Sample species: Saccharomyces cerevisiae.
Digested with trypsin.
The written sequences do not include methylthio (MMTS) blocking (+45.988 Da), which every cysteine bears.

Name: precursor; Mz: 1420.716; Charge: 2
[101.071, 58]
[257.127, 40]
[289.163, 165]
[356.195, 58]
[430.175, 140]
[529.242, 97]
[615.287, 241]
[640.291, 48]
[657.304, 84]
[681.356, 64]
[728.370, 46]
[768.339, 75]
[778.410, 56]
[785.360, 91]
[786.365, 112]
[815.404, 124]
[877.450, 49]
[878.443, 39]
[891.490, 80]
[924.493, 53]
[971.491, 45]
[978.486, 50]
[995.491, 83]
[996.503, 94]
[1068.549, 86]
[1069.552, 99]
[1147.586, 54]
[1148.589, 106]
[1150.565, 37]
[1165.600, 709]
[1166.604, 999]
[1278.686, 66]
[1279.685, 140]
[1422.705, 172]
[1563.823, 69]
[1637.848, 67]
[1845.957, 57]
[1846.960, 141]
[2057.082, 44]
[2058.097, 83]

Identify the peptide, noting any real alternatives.
1. WDQVQQPLPGEGNILPPGVSLPNDGGR	very high

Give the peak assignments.
101.071 [imm. Q]; 257.127 [internal QQ]; 289.163 [y3]; 356.195 [internal QVQ]; 430.175 [b3]; 529.242 [b4]; 615.287 [y6]; 657.304 [b5]; 728.370 [y7]; 768.339 [b6-NH3]; 785.360 [b6]; 815.404 [y8]; 971.491 [y10]; 995.491 [b8]; 1068.549 [y11]; 1069.552 [y11 iso1]; 1147.586 [y12-H2O]; 1165.600 [y12]; 1166.604 [y12 iso1]; 1278.686 [y13]; 1845.957 [y19]

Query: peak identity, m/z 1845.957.
What appears at m/z 1845.957 is y19, namely the last 19 residues (PGEGNILPPGVSLPNDGGR), charge 1+.

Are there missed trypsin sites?
Missed cleavages: none.

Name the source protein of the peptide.
Small ribosomal subunit protein uS5m (MRPS5, P33759), residues 92 to 118.

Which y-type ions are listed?
y3, y6, y7, y8, y10, y11, y12, y13 and y19.